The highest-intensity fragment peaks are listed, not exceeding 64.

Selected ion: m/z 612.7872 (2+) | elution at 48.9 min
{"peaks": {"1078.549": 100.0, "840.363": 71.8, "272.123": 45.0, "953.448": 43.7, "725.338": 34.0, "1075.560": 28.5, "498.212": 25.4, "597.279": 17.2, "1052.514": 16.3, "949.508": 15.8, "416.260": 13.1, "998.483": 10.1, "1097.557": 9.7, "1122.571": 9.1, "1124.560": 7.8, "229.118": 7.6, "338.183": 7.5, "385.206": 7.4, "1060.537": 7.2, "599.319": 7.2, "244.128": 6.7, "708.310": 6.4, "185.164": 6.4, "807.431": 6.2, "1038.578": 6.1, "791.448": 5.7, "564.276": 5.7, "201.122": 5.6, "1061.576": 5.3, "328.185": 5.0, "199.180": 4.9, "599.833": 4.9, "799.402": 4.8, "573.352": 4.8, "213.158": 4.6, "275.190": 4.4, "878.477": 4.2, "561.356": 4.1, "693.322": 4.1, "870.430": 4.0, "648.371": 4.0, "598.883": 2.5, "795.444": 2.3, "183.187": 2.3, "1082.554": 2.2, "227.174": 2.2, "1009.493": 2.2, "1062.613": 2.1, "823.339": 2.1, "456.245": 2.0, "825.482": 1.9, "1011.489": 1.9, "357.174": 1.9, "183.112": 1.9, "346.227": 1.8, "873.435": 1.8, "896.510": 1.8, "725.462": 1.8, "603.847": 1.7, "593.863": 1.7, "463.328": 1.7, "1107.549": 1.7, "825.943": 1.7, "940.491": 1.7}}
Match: (+43.01)-EVLDQVC(+57.02)YR, 99%
Chemical formula: C51H81N15O18S; Theoretical neutral mass: 1223.5605 Da; Precursor error: -0.5 ppm; Explained intensity: 50%; From protein: Splicing factor 3A subunit 1 (SF3A1, Q15459); Protein's organism: Homo sapiens; Measured neutral mass: 1223.560 Da
Explained peaks: 185.164: int VL-CO | 201.122: int LD-CO | 213.158: int VL | 229.118: int LD | 244.128: a2 | 272.123: b2 | 328.185: int VLD | 338.183: y2 | 357.174: int LDQ | 385.206: b3 | 456.245: int VLDQ | 498.212: y3 | 597.279: y4 | 708.310: y5-NH3 | 725.338: y5 | 823.339: y6-NH3 | 840.363: y6 | 953.448: y7 | 1052.514: y8

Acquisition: Species sampled: Homo sapiens. Protein digestion was performed with trypsin. Acquired with HCD fragmentation.